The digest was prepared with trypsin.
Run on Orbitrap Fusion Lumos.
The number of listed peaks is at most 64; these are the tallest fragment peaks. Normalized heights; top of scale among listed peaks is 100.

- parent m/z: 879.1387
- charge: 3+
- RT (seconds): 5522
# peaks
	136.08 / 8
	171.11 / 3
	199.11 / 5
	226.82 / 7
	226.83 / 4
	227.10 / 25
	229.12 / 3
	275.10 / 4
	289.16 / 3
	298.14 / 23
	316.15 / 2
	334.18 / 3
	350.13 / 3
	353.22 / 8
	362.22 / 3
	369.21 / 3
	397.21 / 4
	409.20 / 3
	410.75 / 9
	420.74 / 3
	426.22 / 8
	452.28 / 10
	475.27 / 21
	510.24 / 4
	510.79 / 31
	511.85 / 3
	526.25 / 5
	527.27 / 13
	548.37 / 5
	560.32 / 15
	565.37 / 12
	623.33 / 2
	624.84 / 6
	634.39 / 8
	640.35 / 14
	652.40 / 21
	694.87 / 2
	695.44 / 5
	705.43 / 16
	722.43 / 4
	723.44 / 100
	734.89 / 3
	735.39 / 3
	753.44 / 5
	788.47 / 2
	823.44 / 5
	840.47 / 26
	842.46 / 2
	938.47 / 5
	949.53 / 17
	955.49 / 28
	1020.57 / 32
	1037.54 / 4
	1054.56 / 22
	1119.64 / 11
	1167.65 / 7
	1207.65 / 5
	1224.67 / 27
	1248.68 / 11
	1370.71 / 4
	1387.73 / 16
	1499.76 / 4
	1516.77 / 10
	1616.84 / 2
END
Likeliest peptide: [+304.2071]-FLSAPEAVEYGLVDSILTHRN
Posterior probability: 99%
Chemical formula: C113[13C]7H188N28[15N]2O36
Theoretical neutral mass: 2634.3978 Da
Precursor mass error: -1.3 ppm
Matched intensity: 80%
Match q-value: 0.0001
Observed mass: 2634.394 Da
Residues whose order the peaks leave open: P5-E6, R20-N21
Peak identities:
- Imm-Y, 136.08
- internal-AV, 171.11
- internal-PE-28, 199.11
- internal-PE, 227.10
- internal-VE, 229.12
- y(2), 289.16
- internal-APE, 298.14
- internal-DSI, 316.15
- internal-YGL, 334.18
- internal-EYG, 350.13
- internal-LSAP, 369.21
- internal-PEAV, 397.21
- y(3)-17, 409.20
- y(7)(2+), 420.74
- y(3), 426.22
- b(1), 452.28
- y(4)-17, 510.24
- internal-PEAVE, 526.25
- y(4), 527.27
- b(2), 565.37
- y(5)-17, 623.33
- b(3)-18, 634.39
- y(5), 640.35
- b(3), 652.40
- a(4), 695.44
- b(4)-18, 705.43
- b(4), 723.44
- y(6), 753.44
- y(7)-17, 823.44
- y(7), 840.47
- y(8)-17, 938.47
- b(6), 949.53
- y(8), 955.49
- b(7), 1020.57
- y(9)-17, 1037.54
- y(9), 1054.56
- b(8), 1119.64
- y(10), 1167.65
- y(11)-17, 1207.65
- y(11), 1224.67
- b(9), 1248.68
- y(12)-17, 1370.71
- y(12), 1387.73
- y(13)-17, 1499.76
- y(13), 1516.77